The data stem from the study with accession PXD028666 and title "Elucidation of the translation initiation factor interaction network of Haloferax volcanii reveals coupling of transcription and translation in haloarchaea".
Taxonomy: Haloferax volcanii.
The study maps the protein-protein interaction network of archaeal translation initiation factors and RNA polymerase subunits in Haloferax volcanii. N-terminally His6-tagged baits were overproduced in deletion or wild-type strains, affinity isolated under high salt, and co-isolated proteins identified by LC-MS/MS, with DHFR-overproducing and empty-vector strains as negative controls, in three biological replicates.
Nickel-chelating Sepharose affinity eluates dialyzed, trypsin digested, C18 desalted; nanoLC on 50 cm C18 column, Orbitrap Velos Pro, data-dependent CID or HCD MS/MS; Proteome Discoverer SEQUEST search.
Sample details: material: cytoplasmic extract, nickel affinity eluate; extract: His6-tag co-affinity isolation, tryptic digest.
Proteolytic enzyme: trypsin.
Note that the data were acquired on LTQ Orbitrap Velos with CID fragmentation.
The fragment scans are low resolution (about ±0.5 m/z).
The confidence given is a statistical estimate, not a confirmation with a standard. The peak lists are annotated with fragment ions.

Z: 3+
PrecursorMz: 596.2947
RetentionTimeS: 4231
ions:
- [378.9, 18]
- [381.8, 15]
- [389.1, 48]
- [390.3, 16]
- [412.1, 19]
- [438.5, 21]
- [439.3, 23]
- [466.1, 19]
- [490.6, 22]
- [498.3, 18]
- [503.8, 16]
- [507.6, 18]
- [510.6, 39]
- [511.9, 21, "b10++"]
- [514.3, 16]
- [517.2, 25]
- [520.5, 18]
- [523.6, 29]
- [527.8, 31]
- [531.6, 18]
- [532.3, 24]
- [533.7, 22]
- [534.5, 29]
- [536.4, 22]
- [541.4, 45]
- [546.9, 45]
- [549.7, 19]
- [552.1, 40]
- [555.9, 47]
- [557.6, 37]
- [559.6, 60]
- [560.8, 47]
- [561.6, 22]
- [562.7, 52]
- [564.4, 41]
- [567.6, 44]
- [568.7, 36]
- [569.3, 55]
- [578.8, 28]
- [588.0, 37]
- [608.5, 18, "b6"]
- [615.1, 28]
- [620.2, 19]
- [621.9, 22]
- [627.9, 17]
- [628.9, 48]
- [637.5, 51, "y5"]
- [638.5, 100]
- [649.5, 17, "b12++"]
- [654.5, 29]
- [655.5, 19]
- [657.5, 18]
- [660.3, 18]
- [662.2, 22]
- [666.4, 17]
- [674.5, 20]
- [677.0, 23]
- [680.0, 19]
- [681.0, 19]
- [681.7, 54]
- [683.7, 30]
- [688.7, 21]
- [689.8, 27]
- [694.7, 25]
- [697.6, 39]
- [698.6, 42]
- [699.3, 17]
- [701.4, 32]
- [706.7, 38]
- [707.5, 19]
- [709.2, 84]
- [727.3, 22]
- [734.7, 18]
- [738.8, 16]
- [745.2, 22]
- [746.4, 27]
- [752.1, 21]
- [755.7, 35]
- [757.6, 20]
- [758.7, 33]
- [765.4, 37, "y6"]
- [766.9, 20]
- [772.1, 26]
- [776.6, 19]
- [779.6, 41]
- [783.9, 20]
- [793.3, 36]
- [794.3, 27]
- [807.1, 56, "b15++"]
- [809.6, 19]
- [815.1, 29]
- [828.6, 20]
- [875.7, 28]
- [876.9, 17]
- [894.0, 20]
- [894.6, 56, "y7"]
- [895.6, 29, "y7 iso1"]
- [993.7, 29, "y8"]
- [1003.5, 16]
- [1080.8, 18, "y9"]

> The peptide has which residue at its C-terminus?
Arginine (R).

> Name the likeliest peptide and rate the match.
HVGLSNVSVEQFDEAR [good]

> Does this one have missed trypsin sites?
No missed sites.